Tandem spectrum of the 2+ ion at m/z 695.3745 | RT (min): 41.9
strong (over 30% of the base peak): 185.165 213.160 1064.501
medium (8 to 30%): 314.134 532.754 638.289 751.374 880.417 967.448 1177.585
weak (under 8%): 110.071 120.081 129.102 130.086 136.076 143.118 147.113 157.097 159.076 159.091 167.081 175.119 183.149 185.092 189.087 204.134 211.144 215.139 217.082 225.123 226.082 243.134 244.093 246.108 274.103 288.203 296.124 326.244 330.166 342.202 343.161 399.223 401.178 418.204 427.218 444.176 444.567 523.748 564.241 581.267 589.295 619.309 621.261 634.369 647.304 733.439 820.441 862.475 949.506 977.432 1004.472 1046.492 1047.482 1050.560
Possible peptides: {"LVIPSELGYGERG": "99%"}
PTMs: none
Precursor mass error: +3.2 ppm
Share of listed intensity explained: 85%
Bond coverage: 8 of 12
Source protein: Peptidyl-prolyl cis-trans isomerase FKBP2 (FKBP2, P26885)
Order not fixed by the main ion series: L1-V2, G10-G13
Fragment annotation:
ion	m/z
imm(Y)	136.08
internal-PS-28	157.10
internal-PS-18	167.08
internal-IP-28	183.15
internal-PS	185.09
a2	185.17
internal-SE-28	189.09
internal-IP	211.14
b2	213.16
internal-EL-28	215.14
internal-SE	217.08
internal-EL-18	225.12
internal-EL	243.13
internal-PSE-18	296.12
internal-PSE	314.13
b3	326.24
internal-SEL	330.17
y4-17	401.18
y4	418.20
internal-IPSE	427.22
y10-18^2+	523.75
y10^2+	532.75
y5-17	564.24
y5	581.27
y11^2+	589.30
y6-17	621.26
y6	638.29
internal-PSELGY	647.30
y7	751.37
y8	880.42
y9	967.45
y10-18	1046.49
y10-17	1047.48
y10	1064.50
y11	1177.59

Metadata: organism=Homo sapiens. Sample details: clinical group: histologically normal; time: fetal; material: testis; extract: SDS-PAGE gel protein fractionation; method: gel fractionation, LTQ Orbitrap Velos; fraction: 24. The technique used to fragment the peptides was HCD.